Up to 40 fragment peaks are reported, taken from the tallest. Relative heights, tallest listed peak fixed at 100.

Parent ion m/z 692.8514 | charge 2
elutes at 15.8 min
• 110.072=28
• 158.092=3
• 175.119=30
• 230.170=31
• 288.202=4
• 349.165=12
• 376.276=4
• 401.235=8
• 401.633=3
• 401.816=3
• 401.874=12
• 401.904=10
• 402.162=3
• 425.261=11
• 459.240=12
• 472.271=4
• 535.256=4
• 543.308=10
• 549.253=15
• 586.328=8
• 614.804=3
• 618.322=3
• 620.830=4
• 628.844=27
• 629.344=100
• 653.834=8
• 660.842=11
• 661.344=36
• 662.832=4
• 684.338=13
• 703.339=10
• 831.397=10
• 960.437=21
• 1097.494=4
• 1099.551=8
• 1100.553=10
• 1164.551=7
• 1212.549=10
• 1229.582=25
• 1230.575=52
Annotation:
- 230.17: cleaved tag
- 175.12: y_1
- 110.07: Imm-H
- 960.44: b_7
- 549.25: b_8^2
- 684.34: precursor-NH3^2
- 425.26: y_3
- 703.34: b_5
- 831.40: b_6
- 543.31: b_4
- 401.24: b_2
- 472.27: b_3
- 1097.49: b_8
- 288.20: y_2
- 158.09: y_1-NH3
Rank 1: (+229.16)-GNAAC(+57.02)QEHLR
P(correct): 99%
Modifications: a TMT 6/10/11-plex tag on the N-terminus and carbamidomethylation on C5 | Calculated monoisotopic mass: 1383.6880 Da | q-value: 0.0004 | Precursor neutral mass: 1383.688 Da | Order taken from the database: G1-N2

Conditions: The sample analysed here came from Rattus norvegicus. Protease: trypsin. Measured on Q Exactive (HCD).